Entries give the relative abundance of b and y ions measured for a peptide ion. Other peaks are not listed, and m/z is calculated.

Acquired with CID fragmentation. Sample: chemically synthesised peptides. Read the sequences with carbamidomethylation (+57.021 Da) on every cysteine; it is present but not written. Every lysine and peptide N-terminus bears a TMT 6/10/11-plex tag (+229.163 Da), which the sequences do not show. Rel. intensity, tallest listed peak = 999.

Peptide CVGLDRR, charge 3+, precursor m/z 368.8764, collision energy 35
166.114 999 y2^2
175.119 340 y1
223.627 50 y3^2
280.169 40 y4^2
308.680 60 y5^2
331.220 90 y2
358.214 110 y6^2
390.201 230 b1
446.247 50 y3
465.755 240 b6^2
489.269 120 b2
546.291 210 b3
559.331 10 y4
616.353 30 y5
659.375 40 b4
774.402 440 b5

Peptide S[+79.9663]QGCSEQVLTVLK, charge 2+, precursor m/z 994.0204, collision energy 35
376.276 779 y1
397.169 160 b1
489.360 999 y2
525.227 30 b2
582.249 100 b3
588.428 480 y3
623.384 10 y9^2
689.476 929 y4
703.400 30 y10^2
742.279 160 b4
795.940 30 y12^2
802.560 979 y5
829.311 50 b5
901.628 559 y6
958.354 230 b6
1029.687 529 y7
1086.412 330 b7
1158.729 260 y8
1185.481 480 b8
1245.762 370 y9
1298.565 440 b9
1399.613 10 b10
1405.792 120 y10
1462.814 300 y11
1498.681 100 b11
1590.872 260 y12
1611.765 320 b12

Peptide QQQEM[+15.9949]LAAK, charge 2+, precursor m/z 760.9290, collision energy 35
376.276 500 y1
447.313 500 y2
518.350 999 y3
743.389 999 b4
1074.545 500 b7

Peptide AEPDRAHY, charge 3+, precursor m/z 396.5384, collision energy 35
182.081 200 y1
273.643 120 y4^2
301.207 50 b1
319.140 190 y2
331.156 10 y5^2
379.683 539 y6^2
390.177 110 y3
399.719 30 b5^2
430.250 270 b2
435.238 120 b6^2
444.204 30 y7^2
503.767 999 b7^2
546.278 20 y4
642.330 70 b4

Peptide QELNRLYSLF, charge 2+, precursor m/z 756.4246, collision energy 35
279.170 10 y2
358.229 80 b1
435.753 120 b5^2
487.271 170 b2
492.295 80 b6^2
529.266 20 y4
573.827 350 b7^2
600.355 180 b3
617.343 999 b8^2
642.350 40 y5
673.885 799 b9^2
714.398 60 b4
798.451 30 y6
870.500 30 b5
912.494 50 y7
983.584 20 b6
1025.578 160 y8
1146.647 50 b7
1154.620 110 y9
1233.679 40 b8
1346.763 10 b9

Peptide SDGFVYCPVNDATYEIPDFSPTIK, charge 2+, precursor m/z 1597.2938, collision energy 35
489.251 40 b3
590.407 10 y3
636.319 120 b4
687.460 270 y4
735.387 170 b5
774.492 130 y5
898.451 170 b6
921.561 360 y6
1036.588 30 y7
1058.481 270 b7
1133.640 999 y8
1155.534 20 b8
1246.724 180 y9
1254.603 120 b9
1368.646 70 b10
1375.767 110 y10
1483.672 390 b11
1538.830 90 y11
1554.710 90 b12
1639.878 60 y12
1655.757 70 b13
1710.915 210 y13
1818.821 70 b14
1825.942 40 y14
1939.985 50 y15
1947.863 290 b15

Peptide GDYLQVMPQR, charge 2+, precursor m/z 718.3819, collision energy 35
287.192 60 b1
303.178 20 y2
400.230 270 y3
402.219 749 b2
531.271 320 y4
565.282 290 b3
630.339 180 y5
678.366 290 b4
758.398 230 y6
806.425 639 b5
871.482 220 y7
905.493 769 b6
1034.545 959 y8
1036.533 999 b7
1133.586 30 b8
1149.572 40 y9
1261.645 170 b9

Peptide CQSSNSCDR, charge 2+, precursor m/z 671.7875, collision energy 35
290.146 10 y2
390.201 220 b1
450.177 20 y3
477.191 50 y8^2
518.259 300 b2
537.209 160 y4
605.291 330 b3
651.252 210 y5
692.323 80 b4
738.284 140 y6
806.366 310 b5
825.316 230 y7
893.398 140 b6
953.374 250 y8
1053.429 170 b7
1168.456 999 b8